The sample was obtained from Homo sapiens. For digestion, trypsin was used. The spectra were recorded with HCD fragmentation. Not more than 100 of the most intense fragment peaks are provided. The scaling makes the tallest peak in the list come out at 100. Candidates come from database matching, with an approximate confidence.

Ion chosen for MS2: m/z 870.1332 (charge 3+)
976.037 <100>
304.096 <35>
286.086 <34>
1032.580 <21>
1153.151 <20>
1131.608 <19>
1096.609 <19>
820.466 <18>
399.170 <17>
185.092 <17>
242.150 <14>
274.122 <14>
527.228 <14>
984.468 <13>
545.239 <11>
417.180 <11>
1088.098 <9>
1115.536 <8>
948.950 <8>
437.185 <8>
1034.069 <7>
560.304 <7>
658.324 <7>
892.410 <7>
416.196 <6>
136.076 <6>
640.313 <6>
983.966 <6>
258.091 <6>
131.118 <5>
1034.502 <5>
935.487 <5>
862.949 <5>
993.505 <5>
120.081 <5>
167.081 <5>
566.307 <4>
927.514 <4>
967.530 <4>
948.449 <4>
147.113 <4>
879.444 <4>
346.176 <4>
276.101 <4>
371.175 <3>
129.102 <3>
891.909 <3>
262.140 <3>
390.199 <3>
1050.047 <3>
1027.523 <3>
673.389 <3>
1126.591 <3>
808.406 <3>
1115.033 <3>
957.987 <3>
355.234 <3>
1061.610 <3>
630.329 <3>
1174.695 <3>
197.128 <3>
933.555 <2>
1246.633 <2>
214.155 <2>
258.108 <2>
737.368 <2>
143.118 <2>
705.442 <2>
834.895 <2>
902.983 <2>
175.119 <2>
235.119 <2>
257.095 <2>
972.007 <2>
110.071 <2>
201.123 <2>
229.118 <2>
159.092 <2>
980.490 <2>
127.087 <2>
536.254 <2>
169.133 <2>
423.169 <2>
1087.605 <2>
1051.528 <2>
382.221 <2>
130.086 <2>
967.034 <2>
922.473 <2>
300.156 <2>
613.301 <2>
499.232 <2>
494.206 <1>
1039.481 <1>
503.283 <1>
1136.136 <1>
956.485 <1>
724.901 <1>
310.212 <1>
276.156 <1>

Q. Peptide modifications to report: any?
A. Yes, list carbamylation on the N-terminus.

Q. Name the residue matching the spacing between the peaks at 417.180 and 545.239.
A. Between the peaks lies a gap of 128.059, matching glutamine (Q), for which the residue mass is 128.059.

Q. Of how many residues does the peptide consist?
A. It has 23 residues.

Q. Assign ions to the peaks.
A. {"y(1) +K": 147.113, "y(2) +D": 262.140, "y(3) +Q": 390.199, "y(4) +L": 503.283, "y(5) +G": 560.304, "y(6) +L": 673.389, "y(8) +DF": 935.487, "y(10) +PV": 1131.608, "y(10) 2+": 566.307, "y(11) +D": 1246.633, "y(17) 2+": 927.514, "y(18) 2+ +P": 976.037, "y(19) 2+ +L": 1032.580, "y(20) 2+ +Q": 1096.609, "y(21) 2+ +I": 1153.151, "b(2) +(carb)-EM": 304.096, "b(3) +I": 417.180, "b(4) +Q": 545.239, "b(5) +L": 658.324, "y(1)-H2O": 129.102, "y(1)-NH3": 130.086, "y(18)-H2O 2+": 967.034, "y(18)-NH3 2+": 967.530, "y(20)-H2O 2+": 1087.605, "y(20)-NH3 2+": 1088.098, "b(2)-H2O": 286.086, "b(3)-H2O": 399.170, "b(4)-H2O": 527.228, "b(5)-H2O": 640.313, "b(6)-H2O": 737.368, "a(2)": 276.101, "a(5)": 630.329, "internal-PV-CO": 169.133, "internal-PV": 197.128, "internal-LD-CO": 201.123, "internal-IQ-CO": 214.155, "internal-LD": 229.118, "internal-IQ": 242.150, "internal-IQL": 355.234, "internal-PGAR": 382.221, "F immonium": 120.081}

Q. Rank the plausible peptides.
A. (carb)-EMIQLPGARPILDPVDFLGLQDK [99%]

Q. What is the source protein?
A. NADPH:adrenodoxin oxidoreductase, mitochondrial (FDXR, P22570), residues 243 to 265.

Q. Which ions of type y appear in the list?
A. y1, y2, y3, y4, y5, y6, y8, y10, y11, y17, y18, y19, y20 and y21.

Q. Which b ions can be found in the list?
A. b2, b3, b4 and b5.